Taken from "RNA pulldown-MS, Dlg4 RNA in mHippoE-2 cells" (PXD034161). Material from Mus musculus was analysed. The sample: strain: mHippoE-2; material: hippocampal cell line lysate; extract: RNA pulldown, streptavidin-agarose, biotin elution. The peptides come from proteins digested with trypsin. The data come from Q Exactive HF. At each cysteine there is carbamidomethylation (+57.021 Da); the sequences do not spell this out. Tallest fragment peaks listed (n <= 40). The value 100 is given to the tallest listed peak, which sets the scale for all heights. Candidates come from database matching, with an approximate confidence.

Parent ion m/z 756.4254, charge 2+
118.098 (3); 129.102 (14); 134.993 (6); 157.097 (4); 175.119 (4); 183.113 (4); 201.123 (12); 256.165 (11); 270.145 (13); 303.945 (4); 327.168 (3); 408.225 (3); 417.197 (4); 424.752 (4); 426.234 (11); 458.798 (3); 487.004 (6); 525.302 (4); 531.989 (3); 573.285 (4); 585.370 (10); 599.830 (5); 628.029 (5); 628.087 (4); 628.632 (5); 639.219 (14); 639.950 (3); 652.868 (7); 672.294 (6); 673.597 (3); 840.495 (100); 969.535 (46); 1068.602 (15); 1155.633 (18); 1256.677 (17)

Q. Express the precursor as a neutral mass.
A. 1510.836 Da = 2 × (m/z − 1.00728).

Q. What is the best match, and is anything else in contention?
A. GVVTSVEPGTPTVLR (confidence 99%)

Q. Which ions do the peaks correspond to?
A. y1 = 175.119, y5 = 585.370, y8 = 840.495, y9 = 969.535, y10 = 1068.602, y11 = 1155.633, y12 = 1256.677, b2 = 157.097, b3 = 256.165, b5-H2O = 426.234, b6-H2O = 525.302, a2 = 129.102, int. VT-H2O = 183.113, int. VT = 201.123, int. TSVE = 417.197

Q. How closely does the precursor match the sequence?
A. m/z (calc) = 756.4250; error = +0.5 ppm.